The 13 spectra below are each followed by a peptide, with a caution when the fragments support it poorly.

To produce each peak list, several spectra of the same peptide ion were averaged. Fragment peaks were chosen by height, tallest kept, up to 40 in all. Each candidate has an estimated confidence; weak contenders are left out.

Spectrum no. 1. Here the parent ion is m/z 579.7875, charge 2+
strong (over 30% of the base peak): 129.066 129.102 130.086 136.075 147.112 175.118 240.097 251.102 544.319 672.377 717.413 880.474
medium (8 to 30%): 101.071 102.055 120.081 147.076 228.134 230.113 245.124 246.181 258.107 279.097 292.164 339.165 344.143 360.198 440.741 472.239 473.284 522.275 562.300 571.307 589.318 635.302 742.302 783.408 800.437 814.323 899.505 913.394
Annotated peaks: 147.112 y1, 246.181 y2, 589.318 y5, 717.413 y6, 880.474 y7, 440.741 y7²⁺, 522.275 y8²⁺, 279.097 b2, 814.323 b6, 913.394 b7, 129.102 y1-H2O, 130.086 y1-NH3, 571.307 y5-H2O, 251.102 a2, 292.164 internal YK, 344.143 internal DEV, 472.239 internal KDEV, 102.055 immonium E, 136.075 immonium Y
Ranking:
* DYYKDEVVK, 99%

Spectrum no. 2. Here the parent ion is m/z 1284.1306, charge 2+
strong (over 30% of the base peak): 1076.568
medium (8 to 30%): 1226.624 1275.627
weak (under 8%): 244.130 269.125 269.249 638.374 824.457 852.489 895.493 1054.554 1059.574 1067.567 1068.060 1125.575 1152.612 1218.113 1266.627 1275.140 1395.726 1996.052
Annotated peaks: 1076.568 y19²⁺, 1226.624 y22²⁺, 638.374 y5-NH3, 824.457 y6-NH3, 895.493 y7-NH3, 1152.612 y9-NH3, 1395.726 y11-NH3, 1067.567 y19-H2O²⁺, 1068.060 y19-NH3²⁺, 1125.575 y20-NH3²⁺, 1218.113 y22-NH3²⁺, 1275.140 precursor-H2O²⁺, 1275.627 precursor-NH3²⁺
Ranking:
* DNADPSGLGNTLGWAWAWPLNRR, 60%
* none of these, 40%

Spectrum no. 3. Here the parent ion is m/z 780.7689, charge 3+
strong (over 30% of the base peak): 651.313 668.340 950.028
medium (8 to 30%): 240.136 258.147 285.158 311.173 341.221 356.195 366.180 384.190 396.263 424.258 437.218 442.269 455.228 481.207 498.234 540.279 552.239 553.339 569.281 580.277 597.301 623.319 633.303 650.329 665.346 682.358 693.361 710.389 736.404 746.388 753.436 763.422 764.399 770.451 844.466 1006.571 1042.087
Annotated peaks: 770.451 y13²⁺, 950.028 y16²⁺, 1006.571 y17²⁺, 1042.087 y18²⁺, 258.147 b2, 442.269 b4, 240.136 b2-H2O, 311.173 b3-H2O, 424.258 b4-H2O, 356.195 internal NQL
Ranking:
* EKALPFDLREPNQLTIQSIK, 60%
* none of these, 40%

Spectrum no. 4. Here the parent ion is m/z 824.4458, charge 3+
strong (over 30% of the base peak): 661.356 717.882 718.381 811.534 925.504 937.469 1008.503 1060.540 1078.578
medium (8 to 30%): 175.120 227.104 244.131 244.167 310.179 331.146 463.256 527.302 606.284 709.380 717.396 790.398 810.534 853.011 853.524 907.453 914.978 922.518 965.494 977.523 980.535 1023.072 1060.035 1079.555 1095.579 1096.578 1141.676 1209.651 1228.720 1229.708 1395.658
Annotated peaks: 244.167 y2, 527.302 y4, 925.504 y8, 463.256 y8²⁺, 1209.651 y12, 922.518 b9, 1078.578 y10-NH3, 717.882 y15-H2O²⁺, 718.381 y15-NH3²⁺, 244.131 internal AAT
Ranking:
* E(-18.01)AIKRAEAAPAATGGGIPGMLPWPK, 90%

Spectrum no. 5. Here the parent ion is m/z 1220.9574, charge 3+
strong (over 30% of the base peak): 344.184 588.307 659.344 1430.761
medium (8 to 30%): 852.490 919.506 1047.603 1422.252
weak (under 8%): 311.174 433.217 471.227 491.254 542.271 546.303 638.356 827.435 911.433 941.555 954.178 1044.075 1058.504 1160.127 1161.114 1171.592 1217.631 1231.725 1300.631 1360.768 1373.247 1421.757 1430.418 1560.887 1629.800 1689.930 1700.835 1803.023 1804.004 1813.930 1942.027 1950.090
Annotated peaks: 911.433 b8, 1058.504 b9, 1171.592 b10, 1300.631 b11, 1629.800 b14, 1700.835 b15, 1813.930 b16, 1942.027 b17, 1421.757 b25²⁺, 1422.252 b25²⁺ isotope
Ranking:
* DLVVDMTHFIESLEAIKPYIIGNSRTADQGTNI, 90%

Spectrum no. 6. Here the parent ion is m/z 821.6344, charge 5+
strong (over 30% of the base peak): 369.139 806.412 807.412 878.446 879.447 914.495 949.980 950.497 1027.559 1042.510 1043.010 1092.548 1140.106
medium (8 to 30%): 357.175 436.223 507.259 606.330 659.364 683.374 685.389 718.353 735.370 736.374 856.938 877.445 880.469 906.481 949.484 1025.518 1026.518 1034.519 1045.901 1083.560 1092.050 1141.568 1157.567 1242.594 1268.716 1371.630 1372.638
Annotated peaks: 1268.716 y11, 685.389 y12²⁺, 906.481 y16²⁺, 1140.106 y20²⁺, 950.497 y25³⁺, 1026.518 b18²⁺, 369.139 b3-H2O
Ranking:
* EEQLDELLN(+0.98)AVDITLKPEQIAELETPYKPHPVVGFK, 60%
* none of these, 40%

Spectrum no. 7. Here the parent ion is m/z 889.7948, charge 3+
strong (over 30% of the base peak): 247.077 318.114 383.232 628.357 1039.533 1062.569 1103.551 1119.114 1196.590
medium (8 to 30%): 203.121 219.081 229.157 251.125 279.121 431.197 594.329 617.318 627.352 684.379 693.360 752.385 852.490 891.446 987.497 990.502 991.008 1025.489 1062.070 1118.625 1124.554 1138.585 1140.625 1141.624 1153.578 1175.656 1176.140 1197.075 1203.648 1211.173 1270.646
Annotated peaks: 1062.569 y18²⁺, 1119.114 y19²⁺, 1175.656 y20²⁺, 1211.173 y21²⁺, 247.077 b2, 318.114 b3, 431.197 b4, 219.081 a2, 1176.140 y20²⁺ isotope
Ranking:
* DMALIGQALIRDVPN(+0.98)EYSIYKEK, 55%
* none of these, 45%

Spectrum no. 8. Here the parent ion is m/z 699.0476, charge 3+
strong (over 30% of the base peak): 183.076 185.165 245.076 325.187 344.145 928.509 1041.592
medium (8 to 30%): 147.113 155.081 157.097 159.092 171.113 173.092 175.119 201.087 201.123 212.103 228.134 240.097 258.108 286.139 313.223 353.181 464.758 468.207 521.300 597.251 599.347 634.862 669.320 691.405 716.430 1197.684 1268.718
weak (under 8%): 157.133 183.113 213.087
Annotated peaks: 147.113 y1, 716.430 y7, 928.509 y9, 464.758 y9²⁺, 1041.592 y10, 521.300 y10²⁺, 1197.684 y12, 599.347 y12²⁺, 1268.718 y13, 634.862 y13²⁺, 691.405 y14²⁺, 201.087 b2, 258.108 b3, 313.223 y3-H2O, 183.076 b2-H2O, 240.097 b3-H2O, 353.181 b4-H2O, 468.207 b5-H2O, 597.251 b6-H2O, 173.092 a2, 157.097 internal GV, 171.113 internal GI, 213.087 internal PD, 228.134 internal AGV, 245.076 internal DE, 286.139 internal GID, 344.145 internal DEV
Ranking:
* EAGIDEVIAGVLPDGKAEAIK, 90%

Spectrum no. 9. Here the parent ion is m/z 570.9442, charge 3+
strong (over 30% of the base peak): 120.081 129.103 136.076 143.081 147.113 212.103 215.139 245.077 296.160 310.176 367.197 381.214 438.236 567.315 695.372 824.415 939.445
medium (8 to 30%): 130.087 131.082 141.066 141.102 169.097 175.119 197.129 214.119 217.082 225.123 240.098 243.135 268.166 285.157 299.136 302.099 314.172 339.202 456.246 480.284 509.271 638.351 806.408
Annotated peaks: 147.113 y1, 310.176 y2, 381.214 y3, 480.284 y4, 567.315 y5, 638.351 y6, 695.372 y7, 824.415 y8, 939.445 y9, 243.135 b2, 314.172 b3, 456.246 b5, 129.103 y1-H2O, 130.087 y1-NH3, 806.408 y8-H2O, 225.123 b2-H2O, 296.160 b3-H2O, 367.197 b4-H2O, 438.236 b5-H2O, 509.271 b6-H2O, 215.139 a2, 143.081 internal AA, 214.119 internal AAA, 217.082 internal DE-CO, 245.077 internal DE, 285.157 internal AAAA, 302.099 internal DEG, 136.076 immonium Y
Ranking:
* ELAAAASSADEGASVAYK, 99%

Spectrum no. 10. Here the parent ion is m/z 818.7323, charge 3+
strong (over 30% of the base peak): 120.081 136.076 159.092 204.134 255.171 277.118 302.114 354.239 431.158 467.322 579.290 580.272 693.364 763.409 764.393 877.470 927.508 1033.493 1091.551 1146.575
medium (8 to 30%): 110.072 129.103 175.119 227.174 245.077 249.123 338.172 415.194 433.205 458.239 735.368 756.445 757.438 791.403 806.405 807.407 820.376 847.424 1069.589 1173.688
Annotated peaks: 204.134 y2, 847.424 b8, 1033.493 b10, 1146.575 b11, 129.103 y1-H2O, 579.290 b6-H2O, 415.194 internal IWD, 431.158 internal WDE, 110.072 immonium H, 120.081 immonium F, 159.092 immonium W
Ranking:
* DPDVVAHIDAIWDELAIFN(+0.98)N(+0.98)GK, 60%
* none of these, 40%

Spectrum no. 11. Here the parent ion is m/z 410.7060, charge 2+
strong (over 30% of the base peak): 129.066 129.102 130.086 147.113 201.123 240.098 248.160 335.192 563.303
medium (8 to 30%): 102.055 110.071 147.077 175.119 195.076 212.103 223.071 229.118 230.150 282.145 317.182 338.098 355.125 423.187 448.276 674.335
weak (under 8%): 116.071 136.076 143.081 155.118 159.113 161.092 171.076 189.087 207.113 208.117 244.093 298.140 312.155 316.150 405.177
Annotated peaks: 147.113 y1, 248.160 y2, 335.192 y3, 448.276 y4, 563.303 y5, 129.102 y1-H2O, 130.086 y1-NH3, 230.150 y2-H2O, 317.182 y3-H2O, 674.335 y6-NH3, 240.098 b2-H2O, 355.125 b3-H2O, 102.055 a1, 161.092 internal ST-CO, 171.076 internal ST-H2O, 189.087 internal ST, 201.123 internal IS, 229.118 internal DI, 244.093 internal QD, 298.140 internal DIS-H2O, 316.150 internal DIS
Ranking:
* EQDISTK, 99%

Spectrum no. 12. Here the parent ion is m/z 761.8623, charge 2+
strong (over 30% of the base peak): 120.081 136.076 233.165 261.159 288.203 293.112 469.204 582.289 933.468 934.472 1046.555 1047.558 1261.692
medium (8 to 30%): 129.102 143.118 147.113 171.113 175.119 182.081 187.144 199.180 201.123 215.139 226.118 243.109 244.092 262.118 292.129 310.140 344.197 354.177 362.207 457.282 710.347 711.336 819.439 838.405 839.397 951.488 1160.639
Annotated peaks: 182.081 y1, 310.140 y2, 469.204 b4, 582.289 b5, 710.347 b6, 838.405 b7, 951.488 b8, 292.129 y2-H2O, 293.112 y2-NH3, 354.177 internal PQQ, 120.081 immonium F, 136.076 immonium Y, 839.397 b7 isotope
Ranking:
* DPQQIQQIFN(+0.98)QY, 99%

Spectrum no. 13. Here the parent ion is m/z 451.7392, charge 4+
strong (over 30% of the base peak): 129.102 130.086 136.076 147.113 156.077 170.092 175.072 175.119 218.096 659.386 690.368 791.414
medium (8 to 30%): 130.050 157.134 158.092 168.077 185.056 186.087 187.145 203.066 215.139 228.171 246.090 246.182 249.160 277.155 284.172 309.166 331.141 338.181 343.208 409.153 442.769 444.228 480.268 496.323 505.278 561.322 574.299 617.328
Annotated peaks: 147.113 y1, 246.182 y2, 203.066 b2, 129.102 y1-H2O, 130.086 y1-NH3, 228.171 y2-H2O, 185.056 b2-H2O, 175.072 a2
Ranking:
* DSAQEAGHHVVDKAIVK, 60%
* none of these, 40%

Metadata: Organism of origin: Escherichia coli. Fragmentation | HCD.